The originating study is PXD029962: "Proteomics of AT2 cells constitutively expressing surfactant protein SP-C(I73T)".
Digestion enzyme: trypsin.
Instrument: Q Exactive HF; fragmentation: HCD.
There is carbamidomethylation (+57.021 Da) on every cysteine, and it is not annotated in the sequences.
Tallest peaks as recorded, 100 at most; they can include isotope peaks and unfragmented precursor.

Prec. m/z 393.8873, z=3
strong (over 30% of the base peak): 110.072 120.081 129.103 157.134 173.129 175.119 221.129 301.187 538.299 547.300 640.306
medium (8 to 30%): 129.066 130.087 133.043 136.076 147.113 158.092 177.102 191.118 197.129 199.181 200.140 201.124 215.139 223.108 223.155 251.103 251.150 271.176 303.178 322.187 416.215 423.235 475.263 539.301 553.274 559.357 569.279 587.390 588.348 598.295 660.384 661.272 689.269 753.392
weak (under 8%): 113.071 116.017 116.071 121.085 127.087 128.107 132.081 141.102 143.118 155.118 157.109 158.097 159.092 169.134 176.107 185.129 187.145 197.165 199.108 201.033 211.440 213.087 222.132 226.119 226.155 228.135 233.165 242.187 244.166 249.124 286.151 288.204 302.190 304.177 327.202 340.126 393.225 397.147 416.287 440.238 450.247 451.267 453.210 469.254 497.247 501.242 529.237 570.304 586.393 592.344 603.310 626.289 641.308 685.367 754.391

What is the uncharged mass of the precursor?
The value is 1178.640 Da, the product of (m/z − 1.00728) and 3.

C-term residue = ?
K (lysine).

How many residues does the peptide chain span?
A total of 11 residues.

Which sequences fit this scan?
- ELAIISHDGPK	0.90

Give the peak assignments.
147.113,y1
244.166,y2
301.187,y3
416.215,y4
553.274,y5
640.306,y6
753.392,y7
440.238,b8^2+
129.103,y1-H2O
130.087,y1-NH3
226.155,y2-H2O
215.139,a2
110.072,immonium H
302.190,y3 M+1
641.308,y6 M+1
754.391,y7 M+1

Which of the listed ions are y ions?
y1, y2, y3, y4, y5, y6 and y7.

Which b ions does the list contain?
b8.

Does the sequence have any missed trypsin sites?
Missed cleavages: none.

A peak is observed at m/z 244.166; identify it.
The signal at m/z 244.166 is annotated y2: the last 2 residues (PK), charge 1+.